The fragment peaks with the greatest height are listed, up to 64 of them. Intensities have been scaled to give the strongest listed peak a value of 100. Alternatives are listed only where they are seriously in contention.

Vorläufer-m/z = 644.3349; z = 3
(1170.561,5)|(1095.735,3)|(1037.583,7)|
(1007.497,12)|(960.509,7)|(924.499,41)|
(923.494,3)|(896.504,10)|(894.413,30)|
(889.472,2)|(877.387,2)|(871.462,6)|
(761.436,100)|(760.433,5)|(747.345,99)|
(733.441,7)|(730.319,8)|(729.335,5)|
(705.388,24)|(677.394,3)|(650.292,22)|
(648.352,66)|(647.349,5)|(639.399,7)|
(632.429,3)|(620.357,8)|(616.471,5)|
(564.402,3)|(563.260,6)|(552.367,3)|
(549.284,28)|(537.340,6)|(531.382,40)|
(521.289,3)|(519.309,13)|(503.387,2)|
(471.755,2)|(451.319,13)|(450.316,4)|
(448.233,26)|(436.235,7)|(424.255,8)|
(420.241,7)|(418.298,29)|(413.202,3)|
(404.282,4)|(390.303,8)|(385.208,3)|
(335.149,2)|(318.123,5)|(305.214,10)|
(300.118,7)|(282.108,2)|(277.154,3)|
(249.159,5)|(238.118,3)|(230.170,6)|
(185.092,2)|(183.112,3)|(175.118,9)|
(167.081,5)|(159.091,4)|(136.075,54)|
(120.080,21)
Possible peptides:
- (tmtpro)-DEVLYLFPSDLC(cam)R: 99%
Mods: a TMTpro tag on the N-terminus and carbamidomethylation on C12; Calculated monoisotopic mass: 1929.9831 Da; Share of listed intensity explained: 73%; Backbone bonds with an ion: 12 of 12; Source protein: Lysosome membrane protein 2 (Scarb2, O35114); Taxon: Mus musculus; Neutral mass: 1929.983 Da; Residues the ladder does not order: none
Peak assignments: {"y1": 175.12, "y2": 335.15, "y3": 448.23, "y4": 563.26, "y5": 650.29, "y6": 747.35, "y7": 894.41, "y8": 1007.50, "y9": 1170.56, "b1": 420.24, "b2": 549.28, "b3": 648.35, "b4": 761.44, "b5": 924.50, "b6": 1037.58, "y2-NH3": 318.12, "y6-H2O": 729.34, "y6-NH3": 730.32, "y7-NH3": 877.39, "a2": 521.29, "a3": 620.36, "a4": 733.44, "a5": 896.50, "int PS-H2O": 167.08, "int PS": 185.09, "int LY-CO": 249.16, "int LY": 277.15, "int PSD-H2O": 282.11, "int PSD": 300.12, "int PSDL": 413.20, "immonium F": 120.08, "immonium Y": 136.08, "cleaved tag": 305.21}

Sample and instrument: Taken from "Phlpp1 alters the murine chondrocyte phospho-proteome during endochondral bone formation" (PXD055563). Sample source (organism): Mus musculus. Experimental condition: material: chondrocytes; extract: total protein (unenriched); fraction: 04. Proteins were digested with trypsin. Instrument used: Orbitrap Fusion Lumos.